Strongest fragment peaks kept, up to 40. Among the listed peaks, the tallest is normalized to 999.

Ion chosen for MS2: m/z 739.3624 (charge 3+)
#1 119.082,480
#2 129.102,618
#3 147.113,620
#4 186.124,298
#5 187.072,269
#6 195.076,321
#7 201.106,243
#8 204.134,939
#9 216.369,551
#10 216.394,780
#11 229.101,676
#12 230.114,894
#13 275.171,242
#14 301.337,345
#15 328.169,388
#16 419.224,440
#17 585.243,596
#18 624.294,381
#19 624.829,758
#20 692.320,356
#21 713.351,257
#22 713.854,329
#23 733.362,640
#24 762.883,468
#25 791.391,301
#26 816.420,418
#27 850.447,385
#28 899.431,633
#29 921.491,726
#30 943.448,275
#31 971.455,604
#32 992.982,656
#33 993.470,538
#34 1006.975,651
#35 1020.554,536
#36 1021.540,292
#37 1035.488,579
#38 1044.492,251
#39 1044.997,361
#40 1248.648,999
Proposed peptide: QMARDERN[Ammonia-loss]QSIIVSGESGAGK
Confidence: 0.25
Could also be: Q[Ammonia-loss]MARDERNQSIIVSGESGAGK (0.10); QMARDERNQ[Ammonia-loss]SIIVSGESGAGK (0.05)
Neutral mass: 2215.065 Da
Fragment annotation for the leading candidate: 129.102 -> y1-H2O; 147.113 -> y1; 186.124 -> y2-H2O; 204.134 -> y2; 275.171 -> y3; 419.224 -> y5; 585.243 -> b5-NH3; 692.320 -> y8; 713.351 -> b12++; 713.854 -> b12++ 13C; 733.362 -> p-H2O+++; 762.883 -> b13++; 791.391 -> y9; 899.431 -> b16++; 971.455 -> b18++; 1006.975 -> b19++; 1035.488 -> b20++

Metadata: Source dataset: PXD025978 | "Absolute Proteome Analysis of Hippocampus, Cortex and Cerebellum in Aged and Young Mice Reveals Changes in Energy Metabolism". Source organism: Mus musculus. Digestion enzyme: trypsin. Setup: Q Exactive HF, HCD.